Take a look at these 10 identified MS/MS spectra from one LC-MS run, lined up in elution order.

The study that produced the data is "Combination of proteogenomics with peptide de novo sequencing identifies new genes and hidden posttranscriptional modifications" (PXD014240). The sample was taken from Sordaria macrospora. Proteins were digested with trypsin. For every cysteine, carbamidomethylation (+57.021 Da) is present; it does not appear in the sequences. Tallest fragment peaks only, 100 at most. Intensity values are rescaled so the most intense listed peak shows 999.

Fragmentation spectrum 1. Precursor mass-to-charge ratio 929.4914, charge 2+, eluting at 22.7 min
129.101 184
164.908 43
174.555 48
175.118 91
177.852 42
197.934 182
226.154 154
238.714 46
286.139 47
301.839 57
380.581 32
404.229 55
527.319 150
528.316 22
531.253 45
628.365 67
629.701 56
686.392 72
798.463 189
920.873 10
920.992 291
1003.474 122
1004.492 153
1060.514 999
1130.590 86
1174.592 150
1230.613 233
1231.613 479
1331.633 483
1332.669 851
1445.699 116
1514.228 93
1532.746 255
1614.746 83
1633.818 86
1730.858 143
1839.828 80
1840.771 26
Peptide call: KPTSITGIGGGGGSSAAAAAAR (confidence 0.90)
Protein match: Sec39 domain-containing protein (SMACR_04042, A0A8S8ZZ44); Protein positions: 848-869; Observed mass: 1856.968 Da
What each peak is: 1060.514 (y14) | 920.992 (prec-NH3²⁺) | 1230.613 (y16) | 798.463 (b8) | 226.154 (b2) | 527.319 (b5) | 1003.474 (y13) | 175.118 (y1) | 628.365 (b6) | 286.139 (PTS internal)

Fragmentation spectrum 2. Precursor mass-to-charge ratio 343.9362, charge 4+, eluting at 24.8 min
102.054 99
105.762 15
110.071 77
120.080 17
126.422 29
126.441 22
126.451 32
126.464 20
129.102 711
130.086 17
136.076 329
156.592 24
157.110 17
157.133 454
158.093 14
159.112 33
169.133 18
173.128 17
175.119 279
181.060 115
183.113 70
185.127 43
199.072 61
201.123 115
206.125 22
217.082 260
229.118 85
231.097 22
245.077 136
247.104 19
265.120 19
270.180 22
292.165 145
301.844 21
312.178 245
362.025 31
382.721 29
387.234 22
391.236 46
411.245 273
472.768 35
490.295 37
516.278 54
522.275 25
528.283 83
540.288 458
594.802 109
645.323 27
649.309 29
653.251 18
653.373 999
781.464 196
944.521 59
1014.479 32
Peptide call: ALDEYKLEVHR (confidence 0.99)
Protein match: Nucleoporin POM152 (SMACR_03501, A0A8S8ZKJ1); Protein positions: 284-294; Observed mass: 1371.716 Da
What each peak is: 653.373 (y5) | 540.288 (y4) | 157.133 (a2) | 136.076 (imm. Y) | 175.119 (y1) | 411.245 (y3) | 217.082 (DE-CO internal) | 312.178 (y2) | 781.464 (y6) | 292.165 (YK internal) | 245.077 (DE internal) | 201.123 (LD-CO internal) | 594.802 (y9²⁺) | 102.054 (imm. E) | 229.118 (LD internal) | 528.283 (y8-H2O²⁺) | 110.071 (imm. H) | 944.521 (y7) | 391.236 (y6²⁺) | 185.127 (b2) | 472.768 (y7²⁺) | 382.721 (y6-NH3²⁺) | 522.275 (y4-H2O) | 156.592 (y2²⁺) | 206.125 (y3²⁺) | 157.110 (y1-H2O) | 158.093 (y1-NH3)

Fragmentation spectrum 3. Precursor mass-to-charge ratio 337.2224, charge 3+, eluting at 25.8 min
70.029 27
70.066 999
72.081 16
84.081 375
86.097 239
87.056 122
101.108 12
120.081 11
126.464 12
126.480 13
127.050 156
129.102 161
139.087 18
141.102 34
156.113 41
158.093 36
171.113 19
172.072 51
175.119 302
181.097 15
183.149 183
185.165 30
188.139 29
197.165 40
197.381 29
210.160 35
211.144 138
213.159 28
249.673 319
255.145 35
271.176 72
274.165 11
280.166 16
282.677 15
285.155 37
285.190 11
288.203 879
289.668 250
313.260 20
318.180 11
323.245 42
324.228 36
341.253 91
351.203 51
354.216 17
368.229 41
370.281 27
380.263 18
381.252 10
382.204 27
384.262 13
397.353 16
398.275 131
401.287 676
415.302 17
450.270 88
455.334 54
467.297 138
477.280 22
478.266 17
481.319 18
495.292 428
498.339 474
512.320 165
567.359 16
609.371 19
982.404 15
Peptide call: KVIGNPLLR (confidence 0.99)
Observed mass: 1008.645 Da
What each peak is: 70.066 (imm. P) | 288.203 (y2) | 401.287 (y3) | 498.339 (y4) | 495.292 (b5-NH3) | 84.081 (imm. K-NH3) | 249.673 (y4²⁺) | 175.119 (y1) | 86.097 (imm. L/I) | 512.320 (b5) | 211.144 (b2-NH3) | 398.275 (b4) | 87.056 (imm. N) | 341.253 (b3) | 271.176 (y2-NH3) | 172.072 (GN internal) | 323.245 (b3-H2O) | 285.155 (IGN internal) | 158.093 (y1-NH3) | 324.228 (b3-NH3) | 210.160 (b2-H2O) | 185.165 (VI-CO internal) | 213.159 (VI internal) | 370.281 (a4) | 313.260 (a3) | 171.113 (IG internal) | 609.371 (b6) | 380.263 (b4-H2O) | 72.081 (imm. V) | 384.262 (y3-NH3) | 101.108 (a1) | 381.252 (b4-NH3)

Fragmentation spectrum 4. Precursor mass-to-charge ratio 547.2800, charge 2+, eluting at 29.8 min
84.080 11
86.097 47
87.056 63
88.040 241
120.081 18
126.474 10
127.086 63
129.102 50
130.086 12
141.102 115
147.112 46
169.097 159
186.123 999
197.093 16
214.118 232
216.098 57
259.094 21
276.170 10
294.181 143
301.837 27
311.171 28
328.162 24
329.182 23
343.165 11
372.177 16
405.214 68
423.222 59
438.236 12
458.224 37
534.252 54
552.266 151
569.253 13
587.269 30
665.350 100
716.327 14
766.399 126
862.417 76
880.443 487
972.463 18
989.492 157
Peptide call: NVNTIEEFK (confidence 0.99)
Observed mass: 1092.545 Da
What each peak is: 186.123 (a2) | 880.443 (y7) | 214.118 (b2) | 552.266 (y4) | 294.181 (y2) | 766.399 (y6) | 665.350 (y5) | 405.214 (y3-H2O) | 87.056 (a1) | 423.222 (y3) | 216.098 (NT internal) | 534.252 (y4-H2O) | 129.102 (y1-H2O) | 86.097 (imm. L/I) | 147.112 (y1) | 458.224 (NTIE internal) | 311.171 (NTI-H2O internal) | 328.162 (b3) | 329.182 (NTI internal) | 259.094 (EE internal) | 120.081 (imm. F) | 372.177 (IEE internal) | 197.093 (b2-NH3) | 130.086 (y1-NH3) | 84.080 (imm. K-NH3) | 276.170 (y2-H2O)

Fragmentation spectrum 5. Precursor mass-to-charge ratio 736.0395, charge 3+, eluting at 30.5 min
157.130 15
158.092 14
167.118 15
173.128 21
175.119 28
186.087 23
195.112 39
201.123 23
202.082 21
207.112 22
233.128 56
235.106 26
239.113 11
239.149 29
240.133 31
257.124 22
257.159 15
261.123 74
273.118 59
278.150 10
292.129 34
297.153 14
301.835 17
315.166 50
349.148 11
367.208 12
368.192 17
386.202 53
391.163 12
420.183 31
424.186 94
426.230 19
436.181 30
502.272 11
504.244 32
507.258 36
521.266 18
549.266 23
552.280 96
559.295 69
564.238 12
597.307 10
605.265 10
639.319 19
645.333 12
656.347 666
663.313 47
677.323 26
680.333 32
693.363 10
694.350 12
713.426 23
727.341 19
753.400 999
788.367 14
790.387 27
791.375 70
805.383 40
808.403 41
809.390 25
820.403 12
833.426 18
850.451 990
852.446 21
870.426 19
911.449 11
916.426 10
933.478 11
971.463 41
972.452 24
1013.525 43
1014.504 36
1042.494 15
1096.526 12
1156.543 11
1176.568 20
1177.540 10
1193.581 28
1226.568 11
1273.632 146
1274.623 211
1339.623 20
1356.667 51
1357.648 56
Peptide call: ISNAYQQKPYYPPPGGGNVR (confidence 0.99)
Protein match: Putative signalling cascade component (pro40, Q6KCN9); Protein positions: 216-235; Observed mass: 2205.097 Da
What each peak is: 753.400 (y8) | 850.451 (y9) | 656.347 (y7) | 1273.632 (y12) | 552.280 (KPYY internal) | 424.186 (PYY internal) | 261.123 (PY internal) | 559.295 (y6) | 273.118 (SNA internal) | 233.128 (PY-CO internal) | 386.202 (b4) | 1356.667 (b11) | 315.166 (b3) | 1013.525 (y10) | 805.383 (b7) | 195.112 (PP internal) | 507.258 (y10²⁺) | 292.129 (YQ internal) | 436.181 (SNAY internal) | 175.119 (y1) | 235.106 (AY internal) | 677.323 (b6) | 549.266 (b5) | 186.087 (NA internal) | 201.123 (b2) | 257.124 (QQ internal) | 207.112 (AY-CO internal) | 173.128 (a2) | 202.082 (SN internal) | 1176.568 (y11) | 1339.623 (b11-NH3) | 639.319 (y7-NH3) | 833.426 (y9-NH3) | 368.192 (b4-H2O) | 257.159 (y2-NH3) | 167.118 (PP-CO internal) | 158.092 (y1-NH3) | 297.153 (b3-H2O) | 502.272 (y5) | 349.148 (NAY internal) | 933.478 (b8)

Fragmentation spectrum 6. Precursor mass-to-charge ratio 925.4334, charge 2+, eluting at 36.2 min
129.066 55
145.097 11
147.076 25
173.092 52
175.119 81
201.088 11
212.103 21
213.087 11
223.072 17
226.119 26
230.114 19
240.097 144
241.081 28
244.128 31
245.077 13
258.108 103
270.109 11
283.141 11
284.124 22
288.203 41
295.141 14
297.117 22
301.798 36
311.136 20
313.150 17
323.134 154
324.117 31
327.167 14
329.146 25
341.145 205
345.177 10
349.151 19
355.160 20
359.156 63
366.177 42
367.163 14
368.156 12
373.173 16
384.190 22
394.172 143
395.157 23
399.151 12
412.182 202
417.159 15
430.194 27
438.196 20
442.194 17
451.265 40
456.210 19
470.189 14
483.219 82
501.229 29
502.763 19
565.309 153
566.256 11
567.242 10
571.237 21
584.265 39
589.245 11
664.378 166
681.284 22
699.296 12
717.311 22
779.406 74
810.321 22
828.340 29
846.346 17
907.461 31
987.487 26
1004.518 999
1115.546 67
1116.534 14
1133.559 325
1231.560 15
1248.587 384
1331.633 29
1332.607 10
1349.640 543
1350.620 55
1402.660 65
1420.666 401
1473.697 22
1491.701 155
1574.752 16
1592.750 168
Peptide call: EQTAATDEPQDVNYIR (confidence 0.99)
Protein match: Zn(2)-C6 fungal-type domain-containing protein (SMACR_02020, A0A8S8ZYH2); Protein positions: 134-149; Observed mass: 1848.852 Da
What each peak is: 1004.518 (y8) | 1349.640 (y11) | 1420.666 (y12) | 1248.587 (y10) | 1133.559 (y9) | 341.145 (b3-H2O) | 412.182 (b4-H2O) | 1592.750 (y14) | 664.378 (y5) | 1491.701 (y13) | 565.309 (y4) | 240.097 (b2-H2O) | 258.108 (b2) | 483.219 (b5-H2O) | 175.119 (y1) | 779.406 (y6) | 1115.546 (y9-H2O) | 1402.660 (y12-H2O) | 359.156 (b3) | 173.092 (TA internal) | 288.203 (y2) | 451.265 (y3) | 584.265 (b6-H2O) | 244.128 (TAA internal) | 907.461 (y7) | 501.229 (b5) | 1331.633 (y11-H2O) | 828.340 (b8-H2O) | 241.081 (b2-NH3) | 430.194 (b4) | 226.119 (PQ internal) | 987.487 (y8-NH3) | 329.146 (DVN internal) | 1473.697 (y13-H2O) | 717.311 (b7) | 355.160 (EPQ internal) | 230.114 (a2) | 502.763 (y8²⁺) | 846.346 (b8) | 1574.752 (y14-H2O) | 1231.560 (y10-NH3) | 417.159 (ATDE internal) | 1116.534 (y9-NH3) | 470.189 (DEPQ internal) | 245.077 (DE internal) | 699.296 (b7-H2O) | 145.097 (TA-CO internal) | 1332.607 (y11-NH3) | 345.177 (TAAT internal)

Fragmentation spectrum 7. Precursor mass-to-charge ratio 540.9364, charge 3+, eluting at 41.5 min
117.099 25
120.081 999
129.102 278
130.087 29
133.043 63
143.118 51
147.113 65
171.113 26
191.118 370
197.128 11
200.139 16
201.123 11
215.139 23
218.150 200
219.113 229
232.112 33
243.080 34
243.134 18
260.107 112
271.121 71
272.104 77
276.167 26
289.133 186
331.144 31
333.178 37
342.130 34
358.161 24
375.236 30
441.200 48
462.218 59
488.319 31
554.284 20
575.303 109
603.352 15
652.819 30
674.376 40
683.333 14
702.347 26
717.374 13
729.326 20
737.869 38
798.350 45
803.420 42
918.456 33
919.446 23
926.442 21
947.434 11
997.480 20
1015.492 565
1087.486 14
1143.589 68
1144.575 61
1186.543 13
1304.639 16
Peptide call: FAVCKPDEVLEDAK (confidence 0.99)
Protein match: Aminotransferase class I/classII large domain-containing protein (SMACR_04085, A0A8S8ZGY7); Protein positions: 441-454; Observed mass: 1619.787 Da
What each peak is: 120.081 (imm. F) | 1015.492 (y9) | 191.118 (a2) | 129.102 (y1-H2O) | 219.113 (b2) | 218.150 (y2) | 289.133 (CK internal) | 260.107 (VC internal) | 575.303 (y5) | 1143.589 (y10) | 147.113 (y1) | 133.043 (imm. C(cam)) | 462.218 (y4) | 143.118 (AV-CO internal) | 441.200 (PDEV internal) | 803.420 (y7) | 674.376 (y6) | 333.178 (y3) | 342.130 (PDE internal) | 232.112 (VC-CO internal) | 331.144 (AVC internal) | 130.087 (y1-NH3) | 171.113 (AV internal) | 358.161 (LED internal) | 215.139 (LE-CO internal) | 729.326 (b13-NH3²⁺) | 554.284 (PDEVL internal) | 997.480 (y9-H2O) | 243.134 (LE internal) | 200.139 (y2-H2O) | 201.123 (y2-NH3) | 947.434 (b8)

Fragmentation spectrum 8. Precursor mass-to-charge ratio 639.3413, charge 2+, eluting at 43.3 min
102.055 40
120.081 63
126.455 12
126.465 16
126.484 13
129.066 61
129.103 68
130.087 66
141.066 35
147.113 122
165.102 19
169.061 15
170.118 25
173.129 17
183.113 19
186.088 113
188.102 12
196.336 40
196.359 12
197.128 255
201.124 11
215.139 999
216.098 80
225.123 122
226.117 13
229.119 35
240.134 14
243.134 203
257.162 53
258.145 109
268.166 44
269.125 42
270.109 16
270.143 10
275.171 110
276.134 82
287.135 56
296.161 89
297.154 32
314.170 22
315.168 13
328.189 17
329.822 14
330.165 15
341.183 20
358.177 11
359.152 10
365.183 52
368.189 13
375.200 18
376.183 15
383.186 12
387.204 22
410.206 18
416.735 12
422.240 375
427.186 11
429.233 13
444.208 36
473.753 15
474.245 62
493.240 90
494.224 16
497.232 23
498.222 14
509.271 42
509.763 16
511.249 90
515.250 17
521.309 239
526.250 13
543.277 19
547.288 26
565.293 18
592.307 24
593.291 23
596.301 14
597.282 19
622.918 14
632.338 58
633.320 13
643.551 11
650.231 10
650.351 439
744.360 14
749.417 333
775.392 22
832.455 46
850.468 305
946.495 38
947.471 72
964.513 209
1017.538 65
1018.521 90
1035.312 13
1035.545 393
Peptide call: EIANTVEVFQK (confidence 0.99)
Protein match: Uncharacterized protein (SMACR_02309, A0A8S8ZVT0); Protein positions: 139-149; Observed mass: 1276.668 Da
What each peak is: 215.139 (a2) | 650.351 (y5) | 1035.545 (y9) | 422.240 (y3) | 749.417 (y6) | 850.468 (y7) | 521.309 (y4) | 964.513 (y8) | 243.134 (b2) | 225.123 (b2-H2O) | 147.113 (y1) | 186.088 (AN internal) | 275.171 (y2) | 258.145 (y2-NH3) | 1018.521 (y9-NH3) | 511.249 (b5-H2O) | 296.161 (b3-H2O) | 276.134 (FQ internal) | 216.098 (NT internal) | 129.103 (y1-H2O) | 130.087 (y1-NH3) | 1017.538 (y9-H2O) | 120.081 (imm. F) | 474.245 (y8-NH3²⁺) | 632.338 (y5-H2O) | 287.135 (ANT internal) | 257.162 (y2-H2O) | 832.455 (y7-H2O) | 269.125 (ANT-H2O internal) | 509.271 (y9-H2O²⁺) | 102.055 (a1) | 946.495 (y8-H2O) | 444.208 (NTVE internal) | 229.119 (VE internal) | 297.154 (NTV-H2O internal) | 314.170 (b3) | 183.113 (TV-H2O internal) | 375.200 (VFQ internal) | 410.206 (b4-H2O) | 328.189 (VEV internal) | 173.129 (TV-CO internal) | 509.763 (y9-NH3²⁺) | 473.753 (y8-H2O²⁺) | 330.165 (TVE internal) | 376.183 (EVF internal) | 429.233 (TVEV internal) | 633.320 (y5-NH3) | 315.168 (NTV internal) | 416.735 (y7-H2O²⁺) | 188.102 (NT-CO internal) | 201.124 (TV internal) | 358.177 (EVF-H2O internal)

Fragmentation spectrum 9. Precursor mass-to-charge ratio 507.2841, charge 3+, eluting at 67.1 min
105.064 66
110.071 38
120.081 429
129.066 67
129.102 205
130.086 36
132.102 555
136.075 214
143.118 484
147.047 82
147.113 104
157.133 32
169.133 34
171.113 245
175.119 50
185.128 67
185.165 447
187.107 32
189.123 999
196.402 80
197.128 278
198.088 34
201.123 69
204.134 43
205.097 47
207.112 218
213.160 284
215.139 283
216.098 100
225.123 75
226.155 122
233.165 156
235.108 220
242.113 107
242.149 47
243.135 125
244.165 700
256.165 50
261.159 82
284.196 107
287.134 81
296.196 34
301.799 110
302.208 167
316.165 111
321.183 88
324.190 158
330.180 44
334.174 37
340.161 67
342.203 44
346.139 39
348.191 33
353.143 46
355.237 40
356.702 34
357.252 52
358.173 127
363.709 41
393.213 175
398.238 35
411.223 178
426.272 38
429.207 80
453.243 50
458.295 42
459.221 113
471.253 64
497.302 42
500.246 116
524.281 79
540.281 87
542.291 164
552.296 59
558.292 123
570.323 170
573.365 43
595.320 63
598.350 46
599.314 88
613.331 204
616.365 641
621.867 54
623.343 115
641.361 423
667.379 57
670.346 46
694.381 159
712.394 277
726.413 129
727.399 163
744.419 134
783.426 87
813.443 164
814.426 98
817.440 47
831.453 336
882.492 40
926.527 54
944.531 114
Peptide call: EIVSFLSQGTTLPK (confidence 0.99)
Protein match: Fumarylacetoacetase-like C-terminal domain-containing protein (SMACR_01852, A0A8S9A0D3); Protein positions: 231-244; Observed mass: 1518.830 Da
What each peak is: 244.165 (y2) | 616.365 (y6) | 120.081 (imm. F) | 831.453 (y8) | 215.139 (a2) | 129.102 (y1-H2O) | 411.223 (b4-H2O) | 813.443 (y8-H2O) | 727.399 (y7-NH3) | 324.190 (b3-H2O) | 744.419 (y7) | 726.413 (y7-H2O) | 243.135 (b2) | 558.292 (b5-H2O) | 226.155 (y2-H2O) | 944.531 (y9) | 316.165 (VSF-H2O internal) | 147.113 (y1) | 814.426 (y8-NH3) | 287.134 (QGT internal) | 225.123 (b2-H2O) | 926.527 (y9-H2O) | 357.252 (y3) | 598.350 (y6-H2O) | 330.180 (SFL-H2O internal) | 342.203 (b3) | 458.295 (y4) | 363.709 (y7-H2O²⁺) | 334.174 (VSF internal) | 130.086 (y1-NH3) | 348.191 (SFL internal)
Likely co-fragmented peptide: LVAASQAALGL [z=2] - 132.102 (y1) | 189.123 (y2) | 213.160 (b2) | 284.196 (b3) | 302.208 (y3) | 570.323 (b6) | 641.361 (b7) | 712.394 (b8)

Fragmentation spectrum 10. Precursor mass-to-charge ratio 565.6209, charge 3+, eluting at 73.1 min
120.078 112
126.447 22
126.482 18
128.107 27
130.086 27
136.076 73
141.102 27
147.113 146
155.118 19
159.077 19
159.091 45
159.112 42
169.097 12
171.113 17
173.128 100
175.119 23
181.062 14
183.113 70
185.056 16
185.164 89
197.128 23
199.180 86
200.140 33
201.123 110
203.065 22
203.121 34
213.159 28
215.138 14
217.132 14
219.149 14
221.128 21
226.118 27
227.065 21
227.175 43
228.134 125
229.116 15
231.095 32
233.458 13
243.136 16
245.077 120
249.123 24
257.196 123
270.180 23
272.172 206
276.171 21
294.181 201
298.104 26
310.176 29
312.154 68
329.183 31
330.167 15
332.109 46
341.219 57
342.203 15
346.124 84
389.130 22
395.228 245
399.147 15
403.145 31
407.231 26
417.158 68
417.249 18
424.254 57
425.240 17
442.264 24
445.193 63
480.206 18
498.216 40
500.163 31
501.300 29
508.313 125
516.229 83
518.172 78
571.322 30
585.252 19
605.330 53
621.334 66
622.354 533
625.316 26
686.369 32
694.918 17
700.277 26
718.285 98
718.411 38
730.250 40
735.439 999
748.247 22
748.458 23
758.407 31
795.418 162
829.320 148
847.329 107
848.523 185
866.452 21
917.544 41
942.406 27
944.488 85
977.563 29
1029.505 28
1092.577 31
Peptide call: VTEDASDEILNLTFK (confidence 0.99)
Protein match: Spo76 protein (SPO76, Q9UVY6); Protein positions: 928-942; Observed mass: 1693.841 Da
What each peak is: 735.439 (y6) | 622.354 (y5) | 395.228 (y3) | 294.181 (y2) | 848.523 (y7) | 829.320 (b8-H2O) | 147.113 (y1) | 228.134 (LN internal) | 508.313 (y4) | 245.077 (ED internal) | 201.123 (b2) | 847.329 (b8) | 173.128 (a2) | 718.285 (b7) | 199.180 (IL-CO internal) | 346.124 (TED internal) | 516.229 (b5) | 183.113 (b2-H2O) | 417.158 (TEDA internal) | 312.154 (b3-H2O) | 445.193 (b4) | 341.219 (ILN internal) | 605.330 (y5-NH3) | 332.109 (SDE internal) | 227.175 (IL internal) | 498.216 (b5-H2O) | 718.411 (y6-NH3) | 200.140 (LN-CO internal) | 231.095 (TE internal) | 329.183 (NLT internal) | 403.145 (EDAS internal) | 977.563 (y8) | 130.086 (y1-NH3) | 942.406 (b9-H2O) | 700.277 (b7-H2O) | 249.123 (TF internal) | 442.264 (LNLT internal) | 197.128 (LT-H2O internal) | 389.130 (DASD internal) | 203.065 (SD internal) | 221.128 (TF-CO internal) | 227.065 (ED-H2O internal) | 276.171 (y2-H2O) | 159.077 (AS internal) | 585.252 (b6-H2O) | 185.056 (SD-H2O internal) | 330.167 (b3) | 215.138 (LT internal)